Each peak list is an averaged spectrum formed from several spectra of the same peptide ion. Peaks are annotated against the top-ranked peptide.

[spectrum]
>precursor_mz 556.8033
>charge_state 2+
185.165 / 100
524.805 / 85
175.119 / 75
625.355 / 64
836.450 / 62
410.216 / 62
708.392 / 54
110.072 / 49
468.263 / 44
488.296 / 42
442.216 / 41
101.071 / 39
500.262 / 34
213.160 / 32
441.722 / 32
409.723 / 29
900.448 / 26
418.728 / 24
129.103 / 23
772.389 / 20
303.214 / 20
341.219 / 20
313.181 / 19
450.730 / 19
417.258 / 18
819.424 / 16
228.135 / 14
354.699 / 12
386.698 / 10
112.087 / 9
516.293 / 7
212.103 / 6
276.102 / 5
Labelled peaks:
y1 +R: 175.119
y2 +K: 303.214
y3 +N: 417.258
y4 +A: 488.296
y5 +H: 625.355
y5 2+: 313.181
y6 +M(ox): 772.389
y6 2+: 386.698
y7 +Q: 900.448
y7 2+: 450.730
y8 2+ +V: 500.262
b2 +IV: 213.160
b3 +Q: 341.219
y6-CH4SO: 708.392
y6-CH4SO 2+: 354.699
y7-CH4SO: 836.450
y7-CH4SO 2+: 418.728
y7-NH3 2+: 442.216
y8-CH4SO 2+: 468.263
a2: 185.165
precursor-CH4SO 2+: 524.805
internal VQ: 228.135
internal QM(ox): 276.102
imm. Q: 101.071
imm. H: 110.072
imm. R-NH3: 112.087
Sequence: IVQM(ox)HANKR
Probability correct: 0.99
PTMs: oxidation on M4
Elemental formula: C46H81N17O13S
Theoretical neutral mass: 1111.5920 Da
Species: Escherichia coli
Order not shown by the fragments: none

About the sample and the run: Species sampled: Escherichia coli. MS2 fragmentation method: HCD.